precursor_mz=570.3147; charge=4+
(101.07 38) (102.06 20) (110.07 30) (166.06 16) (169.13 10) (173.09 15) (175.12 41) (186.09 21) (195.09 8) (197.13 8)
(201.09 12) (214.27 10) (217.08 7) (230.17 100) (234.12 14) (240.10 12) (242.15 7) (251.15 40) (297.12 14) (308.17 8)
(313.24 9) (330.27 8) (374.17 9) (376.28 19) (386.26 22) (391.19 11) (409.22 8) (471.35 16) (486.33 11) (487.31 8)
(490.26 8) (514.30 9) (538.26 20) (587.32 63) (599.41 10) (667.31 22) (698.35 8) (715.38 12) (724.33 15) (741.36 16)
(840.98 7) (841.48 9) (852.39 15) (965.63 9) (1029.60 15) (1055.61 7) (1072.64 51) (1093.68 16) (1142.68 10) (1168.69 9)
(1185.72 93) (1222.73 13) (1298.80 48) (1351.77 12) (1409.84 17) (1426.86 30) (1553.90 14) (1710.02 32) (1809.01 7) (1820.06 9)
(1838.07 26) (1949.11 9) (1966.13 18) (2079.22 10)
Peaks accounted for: 175.12 (y1), 391.19 (y3), 490.26 (y4), 587.32 (y5), 715.38 (y6), 1072.64 (y7), 1185.72 (y8), 1298.80 (y9), 1426.86 (y10), 251.15 (b2), 308.17 (b3), 409.22 (b4), 538.26 (b5), 667.31 (b6), 724.33 (b7), 852.39 (b8), 374.17 (y3-NH3), 698.35 (y6-NH3), 1055.61 (y7-NH3), 1168.69 (y8-NH3), 1409.84 (y10-NH3), 169.13 (internal PV-CO), 186.09 (internal GQ), 195.09 (internal HG), 197.13 (internal PV), 217.08 (internal SE), 242.15 (internal QI), 471.35 (internal LK[+229.1629]), 486.33 (internal K[+229.1629]Q), 599.41 (internal LK[+229.1629]Q), 101.07 (Imm-Q), 102.06 (Imm-E), 110.07 (Imm-H), 230.17 (tag ion)
Peptide call: IHGTEEGQQILK[+229.1629]QPVSER - 99%
Mods: a TMT 6/10/11-plex tag on K12 | Formula: C95[13C]4H165N28[15N]O32 | Monoisotopic mass: 2277.2280 Da | Precursor mass error: +0.7 ppm | Matched intensity: 67% | Bond coverage: 15 of 17 | Protein's organism: Homo sapiens | Measured neutral mass: 2277.230 Da

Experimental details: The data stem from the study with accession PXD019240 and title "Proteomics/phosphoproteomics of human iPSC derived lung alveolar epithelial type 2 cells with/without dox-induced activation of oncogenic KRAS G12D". Biological source: Homo sapiens. Sample conditions: strain: iPSC line with NKX2-1 GFP and SFTPC tdTomato reporters; material: iPSC-derived alveolar epithelial type 2 cells; genotype: doxycycline-inducible KRAS G12D in AAVS1; extract: whole proteome; tmt mix: doxycycline vs vehicle. Enzymatic digestion was performed using trypsin. Acquisition was done on Q Exactive HF-X. Charge deconvolution was applied to those fragments whose charge was readable.